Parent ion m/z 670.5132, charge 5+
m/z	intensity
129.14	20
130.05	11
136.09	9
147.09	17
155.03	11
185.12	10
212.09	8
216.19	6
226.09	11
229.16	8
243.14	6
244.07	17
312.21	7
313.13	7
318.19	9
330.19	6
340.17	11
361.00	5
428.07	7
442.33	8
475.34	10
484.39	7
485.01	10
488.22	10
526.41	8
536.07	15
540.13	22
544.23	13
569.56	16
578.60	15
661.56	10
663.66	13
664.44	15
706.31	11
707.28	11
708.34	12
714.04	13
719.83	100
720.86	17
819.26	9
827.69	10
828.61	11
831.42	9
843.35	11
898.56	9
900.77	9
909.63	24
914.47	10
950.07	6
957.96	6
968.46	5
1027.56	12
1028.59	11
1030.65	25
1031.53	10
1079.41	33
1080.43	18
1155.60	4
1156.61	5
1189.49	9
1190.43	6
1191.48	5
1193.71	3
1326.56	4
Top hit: SGNADVYENEIPGGQYTNLHFQAHSMGLGNK
Confidence: 99%
Calculated monoisotopic mass: 3347.5266 Da
Precursor mass error: +0.9 ppm
Explained intensity: 50%
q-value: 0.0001
Neutral mass: 3347.530 Da
Order not fixed by the main ion series: S1-A4, D5-V6, E8-E10, G13-Q15, Y16-T17, N18-L19, F21-Q22, S25-M26, G29-N30
Fragment matches: 147.09 (y1 +K), 318.19 (y3 +GN), 216.19 (y4++ +L), 488.22 (y5 +G), 706.31 (y7 +SM), 843.35 (y8 +H), 914.47 (y9 +A), 1189.49 (y11 +FQ), 1326.56 (y12 +H), 909.63 (y16++), 1030.65 (y19++ +GGQ), 719.83 (y20+++ +P), 330.19 (b4), 544.23 (b6 +DV), 707.28 (b7 +Y), 1079.41 (b10 +ENE), 898.56 (b17++), 129.14 (y1-H2O), 243.14 (y2-H2O), 244.07 (y2-NH3), 312.21 (b4-H2O), 313.13 (b4-NH3), 428.07 (b5-NH3), 819.26 (b8-NH3 or y15-H2O++), 136.09 (immonium Y), 1190.43 (y11 iso1)

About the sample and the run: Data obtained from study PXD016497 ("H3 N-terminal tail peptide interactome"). Species of origin: Xenopus laevis. Sample conditions: material: egg extract; extract: biotinylated H3.3 N-terminal tail peptide pull-down, streptavidin beads. Protein cleavage by trypsin. The instrument was Orbitrap Fusion, and the fragmentation method was HCD. Expect fragment mass errors of up to 0.5 m/z.